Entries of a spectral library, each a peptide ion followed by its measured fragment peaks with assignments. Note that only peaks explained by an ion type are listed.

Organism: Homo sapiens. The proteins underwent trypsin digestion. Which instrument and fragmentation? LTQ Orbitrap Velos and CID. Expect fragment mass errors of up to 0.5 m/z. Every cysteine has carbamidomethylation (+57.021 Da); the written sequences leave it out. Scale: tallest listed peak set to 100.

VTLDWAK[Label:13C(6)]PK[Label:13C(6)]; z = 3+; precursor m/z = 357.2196
[486.00,70](y8²⁺) [477.02,3](y8-H2O²⁺) [435.54,100](y7²⁺) [429.54,2](b4) [379.04,4](y6²⁺) [351.47,16](precursor-H2O³⁺) [321.50,5](y5²⁺) [233.36,2](y2-NH3) [201.21,10](b2) [173.26,7](a2)
Estimated probability: 90%

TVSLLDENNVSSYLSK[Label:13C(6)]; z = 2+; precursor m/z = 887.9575
[1622.80,4](b15) [1605.82,3](b15-NH3) [1575.80,8](y14 iso1) [1574.80,11](y14) [1536.77,14](b14 iso1) [1535.77,13](b14) [1518.79,9](b14-NH3) [1517.72,7](b14-H2O) [1423.66,7](b13 iso1) [1422.67,10](b13)
[1404.65,8](b13-H2O) [1375.72,18](y12 iso1) [1374.73,34](y12) [1357.67,4](y12-NH3) [1262.60,50](y11 iso1) [1261.63,100](y11) [1259.64,4](b12) [1245.62,4](y11-NH3 iso1) [1244.61,10](y11-NH3) [1241.61,5](b12-H2O)
[1173.60,5](b11 iso1) [1172.63,8](b11) [1155.62,5](b11-NH3) [1154.67,5](b11-H2O) [1147.61,16](y10 iso1) [1146.64,34](y10) [1129.60,5](y10-NH3) [1128.63,4](y10-H2O) [1086.63,16](b10 iso1) [1085.62,31](b10)
[1069.61,5](b10-NH3 iso1) [1068.63,14](b10-NH3) [1067.65,13](b10-H2O) [1018.67,16](y9 iso1) [1017.69,39](y9) [987.61,3](b9 iso1) [986.63,6](b9) [969.61,5](b9-NH3) [968.62,3](b9-H2O) [904.65,7](y8 iso1)
[903.66,21](y8) [878.94,11](precursor-H2O²⁺) [872.61,5](b8) [788.31,74](y14²⁺) [758.64,5](b7) [744.81,14](y13²⁺) [740.59,8](b7-H2O) [691.57,15](y6 iso1) [690.58,82](y6) [688.20,13](y12²⁺)
[629.56,8](b6) [611.55,5](b6-H2O) [604.55,5](y5 iso1) [603.54,24](y5) [516.51,16](y4) [514.49,7](b5) [496.54,13](b5-H2O) [401.48,4](b4) [383.48,10](b4-H2O) [353.51,13](y3)
[270.37,3](b3-H2O)
Estimated probability: 99%

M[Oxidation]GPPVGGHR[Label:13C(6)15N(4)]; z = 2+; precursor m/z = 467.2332
[787.58,3](y8 iso1) [786.55,5](y8) [749.47,6](b8) [730.48,7](y7 iso1) [729.52,16](y7) [633.44,7](y6 iso1) [632.47,15](y6) [555.46,3](b6) [535.42,6](y5) [499.35,4](b5 iso1)
[498.27,12](b5) [379.44,10](y3) [365.46,100](y7²⁺) [205.13,3](b2)
Estimated probability: 99%